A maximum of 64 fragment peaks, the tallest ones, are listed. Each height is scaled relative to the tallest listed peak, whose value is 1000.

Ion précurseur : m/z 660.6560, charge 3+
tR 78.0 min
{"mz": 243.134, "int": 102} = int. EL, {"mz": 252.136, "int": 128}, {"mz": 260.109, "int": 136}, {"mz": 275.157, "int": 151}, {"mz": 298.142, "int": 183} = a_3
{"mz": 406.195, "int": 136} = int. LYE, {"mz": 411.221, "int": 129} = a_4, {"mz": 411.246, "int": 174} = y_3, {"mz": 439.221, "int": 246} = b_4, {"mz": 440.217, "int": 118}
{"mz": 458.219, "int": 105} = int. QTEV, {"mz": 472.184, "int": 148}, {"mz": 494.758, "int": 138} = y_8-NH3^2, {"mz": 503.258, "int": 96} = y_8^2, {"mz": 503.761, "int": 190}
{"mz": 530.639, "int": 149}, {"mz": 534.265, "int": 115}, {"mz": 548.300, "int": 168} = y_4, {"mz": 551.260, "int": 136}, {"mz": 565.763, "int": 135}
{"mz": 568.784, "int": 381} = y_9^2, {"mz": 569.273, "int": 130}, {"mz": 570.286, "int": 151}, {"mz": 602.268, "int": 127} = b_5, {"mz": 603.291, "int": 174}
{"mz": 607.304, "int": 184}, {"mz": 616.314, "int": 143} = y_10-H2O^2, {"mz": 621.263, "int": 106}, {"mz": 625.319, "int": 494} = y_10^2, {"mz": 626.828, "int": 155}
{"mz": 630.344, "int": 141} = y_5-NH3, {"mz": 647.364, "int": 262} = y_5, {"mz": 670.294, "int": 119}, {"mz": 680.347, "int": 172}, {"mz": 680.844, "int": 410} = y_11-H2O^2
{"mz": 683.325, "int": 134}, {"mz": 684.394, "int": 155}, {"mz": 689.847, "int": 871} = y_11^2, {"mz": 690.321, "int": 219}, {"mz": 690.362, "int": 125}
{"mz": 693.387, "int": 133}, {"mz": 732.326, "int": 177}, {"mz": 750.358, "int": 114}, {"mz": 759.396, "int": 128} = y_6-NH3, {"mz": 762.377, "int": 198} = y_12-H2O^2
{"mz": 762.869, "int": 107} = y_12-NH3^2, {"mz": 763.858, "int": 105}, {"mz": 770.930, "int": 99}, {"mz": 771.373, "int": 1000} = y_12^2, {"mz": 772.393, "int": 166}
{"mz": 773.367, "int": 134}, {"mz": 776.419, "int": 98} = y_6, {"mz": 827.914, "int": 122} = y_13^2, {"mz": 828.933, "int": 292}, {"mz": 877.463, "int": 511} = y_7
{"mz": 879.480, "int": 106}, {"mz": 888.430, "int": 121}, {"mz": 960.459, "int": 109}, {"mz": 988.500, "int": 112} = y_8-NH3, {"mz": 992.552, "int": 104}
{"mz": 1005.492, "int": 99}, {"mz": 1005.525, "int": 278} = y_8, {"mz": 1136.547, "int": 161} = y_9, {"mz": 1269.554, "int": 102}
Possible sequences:
#1 (pyro)-QDVLYELMQTEVHHVR: confident, 99%
Mods: cyclisation to pyroglutamate on the N-terminus | Monoisotopic mass: 1978.9571 Da | Bond coverage: 11 of 15 | Protein match: Rho guanine nucleotide exchange factor 18 (ARHGEF18, Q6ZSZ5) | Organism: Homo sapiens | Measured neutral mass: 1978.946 Da | Order not shown by the fragments: Q1-V3, H14-R16

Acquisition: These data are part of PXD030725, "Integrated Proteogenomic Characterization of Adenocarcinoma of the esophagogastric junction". This sample is of Homo sapiens origin. Enzyme used for proteolysis: trypsin. The instrument was autoflex.